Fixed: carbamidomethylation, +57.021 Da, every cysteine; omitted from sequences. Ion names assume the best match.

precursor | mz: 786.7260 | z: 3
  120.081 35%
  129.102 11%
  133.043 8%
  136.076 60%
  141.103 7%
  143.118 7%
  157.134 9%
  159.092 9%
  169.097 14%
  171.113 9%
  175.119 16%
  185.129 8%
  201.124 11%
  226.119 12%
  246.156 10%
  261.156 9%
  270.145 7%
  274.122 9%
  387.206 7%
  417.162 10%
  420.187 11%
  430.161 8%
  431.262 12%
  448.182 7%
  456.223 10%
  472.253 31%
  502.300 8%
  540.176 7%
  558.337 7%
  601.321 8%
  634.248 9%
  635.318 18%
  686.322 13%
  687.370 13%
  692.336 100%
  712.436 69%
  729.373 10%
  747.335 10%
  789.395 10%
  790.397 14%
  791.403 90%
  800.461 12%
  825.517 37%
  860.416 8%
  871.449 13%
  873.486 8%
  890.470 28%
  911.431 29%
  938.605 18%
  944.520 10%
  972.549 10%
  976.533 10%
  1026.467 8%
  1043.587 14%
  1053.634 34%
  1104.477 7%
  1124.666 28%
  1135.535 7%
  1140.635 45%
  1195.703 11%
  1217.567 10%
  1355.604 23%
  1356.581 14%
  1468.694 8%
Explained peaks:
- y1 +R, 175.12
- y2 +A, 246.16
- y4 +PE, 472.25
- y5 +Y, 635.32
- y6 +G, 692.34
- y7 +V, 791.40
- y8 +V, 890.47
- b2 +AL, 185.13
- b6, 601.32
- b7 +Q, 729.37
- b11, 1135.54
- b13 +YG, 1355.60
- b14 +L, 1468.69
- y7-H2O²⁺, 387.21
- a2, 157.13
- internal GL-CO, 143.12
- internal GL, 171.11
- internal QGFS, 420.19
- immonium F, 120.08
- immonium Y, 136.08
Peptide: ALTSDLQGFSDYGLVVGYPEAR
Probability correct: 0.99
Modifications: none | Cleavages seen: 12 of 21

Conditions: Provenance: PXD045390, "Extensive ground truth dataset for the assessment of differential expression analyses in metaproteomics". The enzyme used for digestion was trypsin. Instrument = Orbitrap Exploris 480; fragmentation = HCD.